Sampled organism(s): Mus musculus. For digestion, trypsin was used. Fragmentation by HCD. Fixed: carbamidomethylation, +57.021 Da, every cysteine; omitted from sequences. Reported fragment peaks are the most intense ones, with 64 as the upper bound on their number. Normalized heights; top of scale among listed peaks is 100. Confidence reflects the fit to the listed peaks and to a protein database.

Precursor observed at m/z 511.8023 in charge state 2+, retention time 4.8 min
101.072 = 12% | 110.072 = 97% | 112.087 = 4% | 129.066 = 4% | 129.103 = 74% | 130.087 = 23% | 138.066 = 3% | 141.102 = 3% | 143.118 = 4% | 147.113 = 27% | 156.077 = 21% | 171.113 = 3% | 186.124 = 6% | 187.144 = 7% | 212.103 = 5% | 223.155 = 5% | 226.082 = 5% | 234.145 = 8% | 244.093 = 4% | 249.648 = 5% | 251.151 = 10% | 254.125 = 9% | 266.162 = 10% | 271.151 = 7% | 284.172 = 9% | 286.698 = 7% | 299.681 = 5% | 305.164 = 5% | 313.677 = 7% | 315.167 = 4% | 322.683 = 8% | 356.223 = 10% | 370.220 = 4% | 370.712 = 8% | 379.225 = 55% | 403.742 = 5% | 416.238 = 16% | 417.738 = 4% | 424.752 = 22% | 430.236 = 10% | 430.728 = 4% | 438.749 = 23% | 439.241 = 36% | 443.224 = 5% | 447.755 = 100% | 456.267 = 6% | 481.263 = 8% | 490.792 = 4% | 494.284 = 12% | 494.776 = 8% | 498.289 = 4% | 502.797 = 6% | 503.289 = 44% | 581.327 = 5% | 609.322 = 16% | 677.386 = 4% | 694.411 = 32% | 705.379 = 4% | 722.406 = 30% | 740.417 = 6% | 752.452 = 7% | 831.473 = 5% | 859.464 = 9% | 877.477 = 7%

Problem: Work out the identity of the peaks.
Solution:
- y1 +K, 147.11
- y2 +H, 284.17
- y6, 752.45
- b2 +NR, 271.15
- b4 +AR, 498.29
- b4²⁺, 249.65
- b5²⁺ +Q, 313.68
- b6²⁺ +L, 370.22
- b7²⁺ +H, 438.75
- y1-H2O, 129.10
- y1-NH3, 130.09
- y2-H2O, 266.16
- b2-NH3, 254.13
- b4-NH3, 481.26
- b5-NH3, 609.32
- b5-NH3²⁺, 305.16
- b6-NH3, 722.41
- b7-NH3, 859.46
- b7-NH3²⁺, 430.24
- p-H2O²⁺, 502.80
- p-NH3²⁺, 503.29
- immonium Q, 101.07
- immonium H, 110.07
- immonium R-NH3, 112.09

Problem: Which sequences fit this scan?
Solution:
1. NRARQLHK [99%]

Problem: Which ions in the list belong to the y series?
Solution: y1, y2 and y6.

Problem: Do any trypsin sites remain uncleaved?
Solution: 2, located after R2 and R4.

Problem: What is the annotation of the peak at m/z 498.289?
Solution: It is b4 at m/z 498.289: the first 4 residues (NRAR), charge 1+.